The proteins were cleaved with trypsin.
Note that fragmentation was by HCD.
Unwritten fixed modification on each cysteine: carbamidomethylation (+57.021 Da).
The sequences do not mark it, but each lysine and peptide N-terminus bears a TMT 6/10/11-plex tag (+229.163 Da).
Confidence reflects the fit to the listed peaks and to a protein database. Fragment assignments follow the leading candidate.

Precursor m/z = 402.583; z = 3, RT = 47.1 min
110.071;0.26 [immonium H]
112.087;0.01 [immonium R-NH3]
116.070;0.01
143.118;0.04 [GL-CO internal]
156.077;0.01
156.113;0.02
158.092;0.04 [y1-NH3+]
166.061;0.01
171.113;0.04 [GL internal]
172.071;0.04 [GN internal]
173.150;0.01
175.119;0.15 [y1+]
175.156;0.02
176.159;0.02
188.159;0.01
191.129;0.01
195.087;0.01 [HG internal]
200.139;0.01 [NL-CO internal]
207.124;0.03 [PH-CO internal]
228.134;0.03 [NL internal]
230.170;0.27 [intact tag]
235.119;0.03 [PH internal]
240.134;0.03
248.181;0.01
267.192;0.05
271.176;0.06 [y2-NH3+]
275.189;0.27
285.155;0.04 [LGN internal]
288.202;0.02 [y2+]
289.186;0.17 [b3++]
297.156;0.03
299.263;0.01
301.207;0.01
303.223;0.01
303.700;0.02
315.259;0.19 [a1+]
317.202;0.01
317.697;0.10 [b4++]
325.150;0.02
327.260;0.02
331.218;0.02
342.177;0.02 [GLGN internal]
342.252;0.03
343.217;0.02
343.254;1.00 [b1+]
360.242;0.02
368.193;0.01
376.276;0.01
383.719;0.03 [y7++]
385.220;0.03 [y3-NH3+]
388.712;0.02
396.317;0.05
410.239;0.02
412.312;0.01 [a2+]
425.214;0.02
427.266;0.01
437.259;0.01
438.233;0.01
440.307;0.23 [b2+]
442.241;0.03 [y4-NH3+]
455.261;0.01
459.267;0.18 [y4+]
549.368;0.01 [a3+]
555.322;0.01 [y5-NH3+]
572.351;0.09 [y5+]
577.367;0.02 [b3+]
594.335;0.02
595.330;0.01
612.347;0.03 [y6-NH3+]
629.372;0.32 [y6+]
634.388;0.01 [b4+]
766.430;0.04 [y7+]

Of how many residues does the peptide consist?
9 residues long.

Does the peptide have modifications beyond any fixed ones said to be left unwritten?
The answer is no.

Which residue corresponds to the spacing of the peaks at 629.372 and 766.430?
The peaks are 137.058 apart, matching histidine (H) with residue mass 137.059.

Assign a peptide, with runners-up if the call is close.
LPHGLGNLR
Assignment confidence: confident

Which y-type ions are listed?
y1, y2, y4, y5, y6 and y7.